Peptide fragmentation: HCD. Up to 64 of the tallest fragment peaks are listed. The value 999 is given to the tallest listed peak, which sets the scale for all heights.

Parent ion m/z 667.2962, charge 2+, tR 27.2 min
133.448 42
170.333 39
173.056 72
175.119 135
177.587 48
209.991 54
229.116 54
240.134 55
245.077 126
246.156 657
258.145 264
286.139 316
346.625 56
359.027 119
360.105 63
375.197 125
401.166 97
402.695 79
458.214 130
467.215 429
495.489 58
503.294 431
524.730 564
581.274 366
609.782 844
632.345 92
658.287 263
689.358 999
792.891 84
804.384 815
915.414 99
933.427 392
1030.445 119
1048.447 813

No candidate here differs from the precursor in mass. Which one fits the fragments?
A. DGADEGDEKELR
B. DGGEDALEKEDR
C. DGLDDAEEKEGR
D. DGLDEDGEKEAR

DGLDEDGEKEAR, candidate D. Matching the b and y ions to the spectrum gives 4 for A, 6 for B, 10 for C and 16 for D.

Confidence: 99%
Peak annotations: {"y1": 175.12, "y2": 246.16, "y3": 375.20, "y4": 503.29, "y6": 689.36, "y7": 804.38, "y7^2": 402.70, "y8": 933.43, "y8^2": 467.22, "y9": 1048.45, "y9^2": 524.73, "y10^2": 581.27, "y11^2": 609.78, "b2": 173.06, "b3": 286.14, "b4": 401.17, "y8-18": 915.41, "y8-18^2": 458.21, "y9-18": 1030.45, "a3": 258.15, "precursor-18^2": 658.29, "internal LD": 229.12, "internal DE": 245.08, "internal DED": 360.11}